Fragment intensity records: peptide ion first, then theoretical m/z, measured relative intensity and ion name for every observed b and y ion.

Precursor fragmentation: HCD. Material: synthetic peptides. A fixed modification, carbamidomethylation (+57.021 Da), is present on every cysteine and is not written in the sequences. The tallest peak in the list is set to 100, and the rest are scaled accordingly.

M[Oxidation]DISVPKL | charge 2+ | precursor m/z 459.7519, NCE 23
132.102(26%) y1
260.197(8%) y2
263.070(35%) b2
357.250(100%) y3
376.154(58%) b3
394.205(9%) b7++
456.318(15%) y4
463.186(7%) b4
543.350(64%) y5
562.254(12%) b5
656.434(26%) y6
771.461(12%) y7
787.402(15%) b7

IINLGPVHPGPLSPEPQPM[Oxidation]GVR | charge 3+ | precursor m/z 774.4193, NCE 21
175.119(1%) y1
227.175(36%) b2
288.152(1%) y5++
341.218(39%) b3
400.708(20%) y7++
454.302(17%) b4
511.324(9%) b5
513.755(25%) y9++
557.271(8%) y10++
575.297(6%) y5
604.861(2%) b12++
648.377(5%) b13++
662.340(1%) y12++
703.356(1%) y6
739.377(11%) y14++
761.425(6%) b15++
800.408(20%) y7
807.906(3%) y15++
844.504(4%) b8
873.981(3%) b17++
905.967(37%) y17++
929.451(1%) y8
934.478(91%) y18++
991.020(22%) y19++
1026.504(10%) y9
1048.041(100%) y20++
1104.583(4%) y21++
1113.536(3%) y10
1208.715(2%) b12
1295.747(8%) b13
1477.747(2%) y14
1521.842(3%) b15

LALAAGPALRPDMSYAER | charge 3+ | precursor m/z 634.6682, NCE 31
175.119(6%) y1
185.128(35%) b2
298.213(13%) b3
304.162(1%) y2
369.250(4%) b4
375.199(1%) y3
440.287(1%) b5
484.711(1%) y8++
497.308(1%) b6
538.262(1%) y4
562.761(1%) y9++
619.303(2%) y10++
625.294(1%) y5
654.822(2%) y11++
703.348(33%) y12++
731.859(75%) y13++
756.334(8%) y6
767.378(100%) y14++
802.896(92%) y15++
859.438(51%) y16++
864.443(1%) b17++
894.957(18%) y17++
968.414(5%) y8

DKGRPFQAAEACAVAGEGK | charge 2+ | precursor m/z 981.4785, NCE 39
147.113(39%) y1
204.134(100%) y2
333.177(13%) y3
390.198(71%) y4
457.252(25%) b4
461.235(65%) y5
486.257(17%) b9++
550.778(21%) b10++
560.304(14%) y6
586.296(30%) b11++
900.469(18%) b8
971.506(16%) b9
1100.548(32%) b10

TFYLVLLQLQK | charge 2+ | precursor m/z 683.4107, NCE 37
147.113(12%) y1
249.123(100%) b2
275.171(16%) y2
388.255(34%) y3
412.187(49%) b3
516.314(23%) y4
525.271(10%) b4
624.339(4%) b5
629.398(33%) y5
737.423(1%) b6
742.482(46%) y6
841.551(43%) y7
954.635(23%) y8
1117.698(20%) y9

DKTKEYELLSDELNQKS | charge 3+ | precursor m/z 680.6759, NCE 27
106.050(7%) y1
234.145(18%) y2
244.129(16%) b2
345.177(9%) b3
359.690(2%) y6++
362.203(8%) y3
383.193(4%) b6++
417.204(4%) y7++
447.714(14%) b7++
460.720(9%) y8++
473.272(3%) b4
476.246(27%) y4
504.256(66%) b8++
517.262(11%) y9++
560.798(57%) b9++
573.804(4%) y10++
589.330(21%) y5
602.314(8%) b5
604.314(16%) b10++
661.827(18%) b11++
718.373(19%) y6
726.349(22%) b12++
765.378(9%) b6
782.891(11%) b13++
833.400(37%) y7
839.912(7%) b14++
848.425(6%) y14++
894.420(20%) b7
898.949(7%) y15++
903.941(10%) b15++
920.432(100%) y8
967.989(3%) b16++
1007.504(42%) b8
1033.516(27%) y9
1120.589(14%) b9
1146.600(6%) y10

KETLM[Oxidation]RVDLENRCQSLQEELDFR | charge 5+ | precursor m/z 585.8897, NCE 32
175.119(21%) y1
219.111(1%) y3++
258.145(3%) b2
275.653(3%) y4++
322.187(100%) y2
359.193(1%) b3
388.210(1%) b6++
437.214(49%) y3
437.744(2%) b7++
495.258(12%) b8++
501.265(2%) b12+++
550.298(37%) y4
551.800(7%) b9++
554.608(3%) b13+++
597.294(24%) b14+++
608.616(2%) y14+++
616.321(7%) b10++
626.305(54%) b15+++
664.000(19%) b16+++
679.341(24%) y5
706.686(15%) b17+++
749.700(7%) b18+++
808.384(26%) y6
895.438(2%) b14++
936.442(5%) y7
938.954(6%) b15++
995.496(9%) b16++
1059.525(3%) b17++
1124.047(2%) b18++

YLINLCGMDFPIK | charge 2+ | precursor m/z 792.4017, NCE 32
147.113(17%) y1
260.197(8%) y2
277.155(100%) b2
357.250(61%) y3
390.239(9%) b3
484.222(3%) y8++
504.318(41%) y4
540.764(2%) y9++
617.366(6%) b5
619.345(11%) y5
654.328(1%) y11++
750.385(5%) y6
807.407(32%) y7
967.438(49%) y8
1080.522(25%) y9
1194.565(41%) y10
1227.554(1%) b10
1307.649(22%) y11
1420.733(1%) y12

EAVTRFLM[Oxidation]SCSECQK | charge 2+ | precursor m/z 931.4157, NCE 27
147.113(44%) y1
275.171(50%) y2
401.203(23%) b4
435.202(100%) y3
557.304(30%) b5
564.245(39%) y4
651.277(30%) y5
781.842(27%) y12++
811.307(21%) y6
817.457(72%) b7
866.894(54%) y14++
898.339(35%) y7
964.492(67%) b8
1045.375(33%) y8
1051.524(25%) b9
1158.459(24%) y9
1211.555(42%) b10
1305.527(23%) y10
1427.629(95%) b12
1587.660(51%) b13
1715.719(29%) b14

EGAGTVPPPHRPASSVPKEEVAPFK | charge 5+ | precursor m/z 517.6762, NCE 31
147.113(19%) y1
187.071(5%) b2
294.181(5%) y2
367.193(3%) b11+++
391.234(31%) y3
416.178(3%) b5
462.271(8%) y4
474.263(3%) y8++
514.267(11%) b16+++
515.246(5%) b6
522.790(40%) y9++
593.656(12%) y16+++
626.007(69%) y17+++
658.358(100%) y18+++
659.356(22%) y12++
690.382(10%) y6
690.709(74%) y19+++
743.401(9%) y14++
819.423(15%) b17++
819.425(15%) y7
889.981(4%) y16++
938.507(19%) y17++
947.520(4%) y8
987.034(6%) y18++
1044.572(16%) y9